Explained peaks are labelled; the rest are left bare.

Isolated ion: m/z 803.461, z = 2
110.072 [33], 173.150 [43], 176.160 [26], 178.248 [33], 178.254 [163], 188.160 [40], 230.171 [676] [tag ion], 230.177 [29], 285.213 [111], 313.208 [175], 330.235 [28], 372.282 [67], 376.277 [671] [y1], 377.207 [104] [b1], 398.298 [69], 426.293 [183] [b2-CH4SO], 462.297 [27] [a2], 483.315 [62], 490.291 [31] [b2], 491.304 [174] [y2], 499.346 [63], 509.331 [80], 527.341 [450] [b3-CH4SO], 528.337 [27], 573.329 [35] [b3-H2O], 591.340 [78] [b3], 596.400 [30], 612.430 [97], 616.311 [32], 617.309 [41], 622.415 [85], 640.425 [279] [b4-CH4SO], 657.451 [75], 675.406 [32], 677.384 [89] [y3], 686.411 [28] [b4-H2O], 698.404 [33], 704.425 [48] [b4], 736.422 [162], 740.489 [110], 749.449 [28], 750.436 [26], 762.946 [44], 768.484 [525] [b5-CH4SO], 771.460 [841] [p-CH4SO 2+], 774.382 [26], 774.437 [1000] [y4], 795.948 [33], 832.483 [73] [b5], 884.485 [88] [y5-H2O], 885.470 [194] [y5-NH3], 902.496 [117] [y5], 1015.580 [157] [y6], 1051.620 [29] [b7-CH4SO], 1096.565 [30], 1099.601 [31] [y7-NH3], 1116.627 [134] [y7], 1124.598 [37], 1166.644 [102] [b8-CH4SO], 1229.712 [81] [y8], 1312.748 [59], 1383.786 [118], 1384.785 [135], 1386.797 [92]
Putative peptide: (+229.16)-M(+15.99)LTIQPWDK(+229.16) (99%)
Mods: a TMT 6/10/11-plex tag on the N-terminus, oxidation on M1 and a TMT 6/10/11-plex tag on K9
Molecular formula: C68[13C]8H122N14[15N]2O19S
Calculated monoisotopic mass: 1604.9002 Da
Matched intensity: 72%
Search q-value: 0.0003
Protein match: Ribosome-recycling factor (frr, B8FRG2)
Residues: 64-72
Organism: Desulfitobacterium hafniense
Measured neutral mass: 1604.907 Da
Order not fixed by the main ion series: none

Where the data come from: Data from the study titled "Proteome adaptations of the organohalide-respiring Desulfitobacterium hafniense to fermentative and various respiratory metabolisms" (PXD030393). Sampled organism(s): Desulfitobacterium hafniense DCB-2. Recorded for this sample: strain: DCB-2; material: cells; extract: OFF-Gel peptide fraction; fraction: 03. The sample was digested using trypsin. Instrument = Orbitrap Fusion Lumos; fragmentation = HCD.